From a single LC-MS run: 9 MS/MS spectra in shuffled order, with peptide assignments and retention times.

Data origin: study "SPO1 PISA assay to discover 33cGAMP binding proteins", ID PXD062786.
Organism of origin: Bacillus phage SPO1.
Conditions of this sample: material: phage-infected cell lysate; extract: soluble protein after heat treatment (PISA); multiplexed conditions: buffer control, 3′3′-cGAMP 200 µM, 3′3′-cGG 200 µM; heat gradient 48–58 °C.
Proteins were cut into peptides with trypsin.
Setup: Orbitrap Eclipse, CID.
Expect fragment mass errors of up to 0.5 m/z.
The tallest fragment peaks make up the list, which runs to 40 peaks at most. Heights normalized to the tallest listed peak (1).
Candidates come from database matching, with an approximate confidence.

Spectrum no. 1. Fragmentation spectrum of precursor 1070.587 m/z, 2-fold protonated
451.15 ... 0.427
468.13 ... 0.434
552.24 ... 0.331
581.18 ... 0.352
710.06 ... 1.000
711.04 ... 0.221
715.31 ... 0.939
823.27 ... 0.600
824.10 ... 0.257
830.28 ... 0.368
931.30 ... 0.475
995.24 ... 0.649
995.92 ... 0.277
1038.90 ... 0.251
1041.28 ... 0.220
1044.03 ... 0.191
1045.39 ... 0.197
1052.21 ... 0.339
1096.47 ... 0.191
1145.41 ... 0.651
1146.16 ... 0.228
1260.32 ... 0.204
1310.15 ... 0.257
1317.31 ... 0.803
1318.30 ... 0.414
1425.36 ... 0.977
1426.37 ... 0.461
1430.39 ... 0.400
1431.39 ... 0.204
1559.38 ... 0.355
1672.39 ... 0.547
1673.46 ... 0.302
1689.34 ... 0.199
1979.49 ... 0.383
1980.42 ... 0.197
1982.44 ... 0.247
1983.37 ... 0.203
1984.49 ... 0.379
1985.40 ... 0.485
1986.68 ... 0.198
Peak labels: 710.06 b3, 1425.36 b10, 715.31 y3, 1317.31 y9, 1145.41 y7, 995.24 b6, 823.27 b4, 931.30 y5, 1426.37 b10 isotope, 468.13 b1, 451.15 y1, 1318.30 y9 isotope, 1430.39 y10, 830.28 y4, 1559.38 y11, 581.18 b2, 552.24 y2, 824.10 b4 isotope, 711.04 b3 isotope, 1260.32 y8, 1431.39 y10 isotope, 1096.47 b7
Peptide: (+304.21)-YIEIGDTLTDYTK(+304.21)
Probability: 0.99
Eluted at 162.8 min

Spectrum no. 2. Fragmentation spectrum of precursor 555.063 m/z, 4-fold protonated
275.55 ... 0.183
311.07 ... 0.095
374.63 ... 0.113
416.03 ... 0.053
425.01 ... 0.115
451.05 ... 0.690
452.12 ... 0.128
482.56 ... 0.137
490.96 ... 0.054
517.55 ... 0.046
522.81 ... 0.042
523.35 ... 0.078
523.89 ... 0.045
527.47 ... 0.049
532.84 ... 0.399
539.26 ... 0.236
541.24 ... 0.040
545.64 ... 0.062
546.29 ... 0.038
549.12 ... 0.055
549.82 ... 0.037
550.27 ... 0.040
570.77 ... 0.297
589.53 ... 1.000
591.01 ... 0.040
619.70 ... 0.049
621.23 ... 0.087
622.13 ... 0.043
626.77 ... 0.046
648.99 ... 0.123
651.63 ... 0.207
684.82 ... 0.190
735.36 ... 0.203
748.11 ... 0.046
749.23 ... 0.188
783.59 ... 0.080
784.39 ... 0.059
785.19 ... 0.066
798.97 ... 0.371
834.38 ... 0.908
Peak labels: 834.38 b13++, 451.05 y1, 798.97 b12++, 570.77 y8++, 539.26 b7++, 735.36 y11++, 684.82 y10++, 749.23 b11++, 275.55 y2++, 482.56 b6++, 452.12 y1 isotope, 648.99 b3, 311.07 y3++, 621.23 y3, 748.11 b4, 622.13 y3 isotope
Peptide: (+304.21)-NTEVTDIPDHAVAVK(+304.21)
Probability: 0.99
Eluted at 99.9 min

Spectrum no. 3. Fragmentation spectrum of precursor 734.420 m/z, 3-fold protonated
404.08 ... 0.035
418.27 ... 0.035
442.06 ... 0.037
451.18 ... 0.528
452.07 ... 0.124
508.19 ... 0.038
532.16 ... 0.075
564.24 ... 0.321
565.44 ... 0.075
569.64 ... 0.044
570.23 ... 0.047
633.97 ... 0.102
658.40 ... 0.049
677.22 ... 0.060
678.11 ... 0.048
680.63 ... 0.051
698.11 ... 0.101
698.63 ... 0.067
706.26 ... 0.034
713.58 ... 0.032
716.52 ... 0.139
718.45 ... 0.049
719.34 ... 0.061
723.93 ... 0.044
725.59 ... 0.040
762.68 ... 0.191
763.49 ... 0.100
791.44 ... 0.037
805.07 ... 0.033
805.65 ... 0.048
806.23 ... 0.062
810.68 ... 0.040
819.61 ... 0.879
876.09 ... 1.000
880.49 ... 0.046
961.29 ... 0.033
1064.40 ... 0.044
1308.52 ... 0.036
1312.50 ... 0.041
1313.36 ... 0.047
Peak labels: 876.09 b13++, 819.61 b12++, 451.18 y1, 564.24 y2, 762.68 b11++, 452.07 y1 isotope, 633.97 b9++, 698.11 b10++, 532.16 y6++, 806.23 y4, 677.22 y3, 880.49 y13++, 569.64 b8++, 442.06 b1
Peptide: (+304.21)-HPLAQTADQEELIK(+304.21)
Probability: 0.99
Eluted at 93.4 min

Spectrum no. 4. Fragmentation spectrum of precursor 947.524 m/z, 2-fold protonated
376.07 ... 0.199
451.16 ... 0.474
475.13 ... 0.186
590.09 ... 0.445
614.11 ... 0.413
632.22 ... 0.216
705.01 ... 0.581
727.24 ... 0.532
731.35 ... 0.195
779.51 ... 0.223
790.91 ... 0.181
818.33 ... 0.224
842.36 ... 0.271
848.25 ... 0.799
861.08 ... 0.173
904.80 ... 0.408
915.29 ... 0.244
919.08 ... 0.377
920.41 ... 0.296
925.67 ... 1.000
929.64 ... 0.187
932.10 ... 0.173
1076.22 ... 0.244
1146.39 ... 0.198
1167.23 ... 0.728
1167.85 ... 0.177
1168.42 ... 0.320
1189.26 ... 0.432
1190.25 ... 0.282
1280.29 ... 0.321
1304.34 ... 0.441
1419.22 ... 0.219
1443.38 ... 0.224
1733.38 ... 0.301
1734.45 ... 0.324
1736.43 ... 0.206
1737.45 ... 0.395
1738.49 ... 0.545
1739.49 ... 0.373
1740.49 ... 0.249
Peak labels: 1167.23 b8, 705.01 b4, 727.24 y3, 451.16 y1, 590.09 b3, 1304.34 y8, 1189.26 y7, 614.11 y2, 1280.29 b9, 1190.25 y7 isotope, 842.36 y4, 1076.22 y6, 818.33 b5, 1443.38 b10, 376.07 b1, 475.13 b2
Peptide: (+304.21)-AVDDLSFDIYK(+304.21)
Probability: 0.99
Eluted at 164.2 min

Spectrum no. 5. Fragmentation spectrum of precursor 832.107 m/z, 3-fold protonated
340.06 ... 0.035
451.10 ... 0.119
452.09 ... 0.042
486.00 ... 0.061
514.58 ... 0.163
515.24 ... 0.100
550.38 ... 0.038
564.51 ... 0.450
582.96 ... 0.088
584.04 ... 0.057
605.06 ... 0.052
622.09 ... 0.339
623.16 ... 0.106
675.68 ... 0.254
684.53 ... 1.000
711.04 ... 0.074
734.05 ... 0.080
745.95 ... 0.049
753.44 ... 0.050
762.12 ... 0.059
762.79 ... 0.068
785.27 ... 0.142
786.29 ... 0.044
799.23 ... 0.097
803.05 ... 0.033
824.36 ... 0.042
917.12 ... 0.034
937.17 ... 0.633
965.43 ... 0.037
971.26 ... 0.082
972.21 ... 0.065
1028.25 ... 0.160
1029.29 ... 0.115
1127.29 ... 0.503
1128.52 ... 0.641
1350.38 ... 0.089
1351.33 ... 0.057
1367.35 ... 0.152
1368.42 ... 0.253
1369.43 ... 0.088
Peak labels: 684.53 y9++, 937.17 b13++, 1127.29 b7, 564.51 b7++, 622.09 y3, 675.68 y9-NH3++ or y9-H2O++, 514.58 y6++ or b6++, 1028.25 y6 or b6, 1367.35 y9, 785.27 y4, 451.10 y1, 623.16 y3 isotope, 1350.38 y9-NH3, 971.26 b5, 734.05 y10++ or b10++, 711.04 b3, 486.00 b5++, 762.12 y11++, 1351.33 y9-NH3 isotope, 605.06 y3-NH3, 786.29 y4 isotope, 824.36 b4, 452.09 y1 isotope
Peptide: (+304.21)-ENYLFGVPLEDQYGNK(+304.21)
Probability: 0.99
Eluted at 171.7 min

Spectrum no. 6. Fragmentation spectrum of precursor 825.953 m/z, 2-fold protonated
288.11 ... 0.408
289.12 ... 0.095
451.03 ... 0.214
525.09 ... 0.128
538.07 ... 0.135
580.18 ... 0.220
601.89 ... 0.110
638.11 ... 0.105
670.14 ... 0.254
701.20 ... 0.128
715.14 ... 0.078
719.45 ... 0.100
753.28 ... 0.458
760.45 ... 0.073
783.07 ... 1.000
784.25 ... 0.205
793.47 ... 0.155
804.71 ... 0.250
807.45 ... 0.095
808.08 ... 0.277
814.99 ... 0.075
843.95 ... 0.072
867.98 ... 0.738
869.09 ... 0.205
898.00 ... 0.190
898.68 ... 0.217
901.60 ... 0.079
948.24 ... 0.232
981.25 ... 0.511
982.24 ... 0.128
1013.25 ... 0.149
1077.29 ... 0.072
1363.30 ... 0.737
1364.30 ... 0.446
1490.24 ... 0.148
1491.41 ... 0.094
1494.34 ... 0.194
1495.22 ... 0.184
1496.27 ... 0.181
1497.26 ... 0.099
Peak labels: 783.07 y7, 867.98 b5, 1363.30 b10, 981.25 b6, 753.28 b4, 1364.30 b10 isotope, 288.11 y2, 670.14 y6, 784.25 y7 isotope, 869.09 b5 isotope, 1013.25 y9, 982.24 b6 isotope, 525.09 b2, 638.11 b3
Peptide: (+304.21)-GYLDDIPVADIR
Probability: 0.99
Eluted at 152.1 min

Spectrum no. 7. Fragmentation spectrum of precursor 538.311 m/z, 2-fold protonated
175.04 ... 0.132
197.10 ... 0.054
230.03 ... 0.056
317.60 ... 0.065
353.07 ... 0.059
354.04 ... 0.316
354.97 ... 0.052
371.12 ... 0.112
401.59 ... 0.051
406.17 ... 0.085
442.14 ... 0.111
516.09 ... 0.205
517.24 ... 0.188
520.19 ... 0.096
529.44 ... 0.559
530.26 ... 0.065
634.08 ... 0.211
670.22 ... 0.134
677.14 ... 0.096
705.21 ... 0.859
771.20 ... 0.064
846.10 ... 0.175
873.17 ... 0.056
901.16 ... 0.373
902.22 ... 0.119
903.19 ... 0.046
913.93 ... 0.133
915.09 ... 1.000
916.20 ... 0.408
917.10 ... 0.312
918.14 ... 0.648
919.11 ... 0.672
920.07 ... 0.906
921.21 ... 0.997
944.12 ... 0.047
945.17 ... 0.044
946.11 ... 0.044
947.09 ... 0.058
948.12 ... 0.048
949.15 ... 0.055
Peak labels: 705.21 b4, 529.44 precursor-H2O++, 634.08 b3, 670.22 y6, 175.04 y1, 371.12 y3, 442.14 y4, 520.19 b2, 406.17 b1, 353.07 y3-H2O
Peptide: (+304.21)-TNNAPVR
Probability: 0.99
Eluted at 12.7 min

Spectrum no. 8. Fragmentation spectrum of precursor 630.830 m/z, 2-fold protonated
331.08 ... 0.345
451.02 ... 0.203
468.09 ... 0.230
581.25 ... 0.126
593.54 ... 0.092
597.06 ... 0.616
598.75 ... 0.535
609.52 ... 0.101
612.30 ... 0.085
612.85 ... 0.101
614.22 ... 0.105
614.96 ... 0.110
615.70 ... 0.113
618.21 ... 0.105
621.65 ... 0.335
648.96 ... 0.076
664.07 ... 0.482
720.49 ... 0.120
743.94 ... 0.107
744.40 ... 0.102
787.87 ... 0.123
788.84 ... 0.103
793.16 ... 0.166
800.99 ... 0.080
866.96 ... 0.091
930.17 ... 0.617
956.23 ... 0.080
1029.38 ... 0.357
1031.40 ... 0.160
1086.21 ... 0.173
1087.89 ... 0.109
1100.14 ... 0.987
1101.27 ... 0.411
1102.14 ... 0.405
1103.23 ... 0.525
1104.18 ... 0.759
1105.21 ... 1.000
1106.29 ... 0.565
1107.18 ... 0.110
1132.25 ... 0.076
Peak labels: 930.17 b5, 597.06 b2, 664.07 y6, 1029.38 b6, 331.08 y3, 621.65 precursor-H2O++, 468.09 b1, 1086.21 b7, 793.16 y7, 743.94 b3, 800.99 b4
Peptide: (+304.21)-YEFGEVGR
Probability: 0.99
Eluted at 75.9 min

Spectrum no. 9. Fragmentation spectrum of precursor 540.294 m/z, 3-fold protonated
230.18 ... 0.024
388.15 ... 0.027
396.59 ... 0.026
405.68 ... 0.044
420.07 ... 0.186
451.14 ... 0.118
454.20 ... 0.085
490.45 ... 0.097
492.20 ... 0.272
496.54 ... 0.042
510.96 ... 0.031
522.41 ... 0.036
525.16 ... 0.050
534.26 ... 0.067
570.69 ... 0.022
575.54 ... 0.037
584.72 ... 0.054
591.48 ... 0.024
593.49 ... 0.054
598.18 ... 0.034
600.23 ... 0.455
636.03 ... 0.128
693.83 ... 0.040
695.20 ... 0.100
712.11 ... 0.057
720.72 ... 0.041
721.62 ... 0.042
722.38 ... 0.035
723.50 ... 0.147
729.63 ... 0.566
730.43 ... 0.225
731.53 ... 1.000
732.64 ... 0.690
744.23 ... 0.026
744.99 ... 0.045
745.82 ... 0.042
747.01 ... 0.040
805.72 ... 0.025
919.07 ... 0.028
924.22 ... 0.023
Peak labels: 600.23 y7++, 492.20 y5++, 420.07 b1, 636.03 b3, 451.14 y1, 695.20 y3-NH3, 454.20 b5++, 534.26 precursor-H2O+++, 712.11 y3, 584.72 b7++, 598.18 y2, 510.96 b6++, 396.59 b4++
Peptide: (+304.21)-DTDRDNFK(+304.21)
Probability: 0.99
Eluted at 34.8 min